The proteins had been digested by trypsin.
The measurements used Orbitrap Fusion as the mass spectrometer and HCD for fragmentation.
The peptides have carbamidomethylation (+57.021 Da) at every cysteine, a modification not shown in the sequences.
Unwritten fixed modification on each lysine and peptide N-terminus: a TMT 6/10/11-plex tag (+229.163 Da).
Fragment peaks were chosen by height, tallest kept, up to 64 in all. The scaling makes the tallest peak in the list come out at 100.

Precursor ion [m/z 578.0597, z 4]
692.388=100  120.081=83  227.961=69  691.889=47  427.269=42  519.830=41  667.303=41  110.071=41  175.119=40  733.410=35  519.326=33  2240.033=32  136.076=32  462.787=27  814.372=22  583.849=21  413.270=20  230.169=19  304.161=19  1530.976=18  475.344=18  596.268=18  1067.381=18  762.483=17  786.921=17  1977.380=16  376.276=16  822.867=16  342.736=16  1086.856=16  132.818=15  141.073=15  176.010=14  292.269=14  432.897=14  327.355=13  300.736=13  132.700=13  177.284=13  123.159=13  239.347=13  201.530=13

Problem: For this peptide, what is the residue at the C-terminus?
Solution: The residue is arginine (R).

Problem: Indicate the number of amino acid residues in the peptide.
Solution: Residue count: 15.

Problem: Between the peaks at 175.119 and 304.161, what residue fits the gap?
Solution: Gap of 129.042 observed, consistent with residue mass 129.043 for glutamate (E).

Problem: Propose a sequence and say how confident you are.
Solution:
1. KHEAIETDIFAYEER	0.99

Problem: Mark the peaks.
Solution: {"y1": 175.12, "y2": 304.16, "y4": 596.27, "y5": 667.30, "y6": 814.37, "b3++": 427.27, "b4++": 462.79, "b5++": 519.33, "b6++": 583.85, "b8++": 691.89, "imm H": 110.07, "imm F": 120.08, "imm Y": 136.08, "tag ion": 230.17, "b5++ isotope": 519.83}

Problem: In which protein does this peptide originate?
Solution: Spectrin beta chain (beta-Spec, Q00963), residues 459 to 473.

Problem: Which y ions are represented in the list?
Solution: y1, y2, y4, y5 and y6.

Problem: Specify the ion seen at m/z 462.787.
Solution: m/z 462.787 is assigned as b4++, that is, the first 4 residues (KHEA), charge 2+.

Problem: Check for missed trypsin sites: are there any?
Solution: Missed cleavage count: 1; located after K1.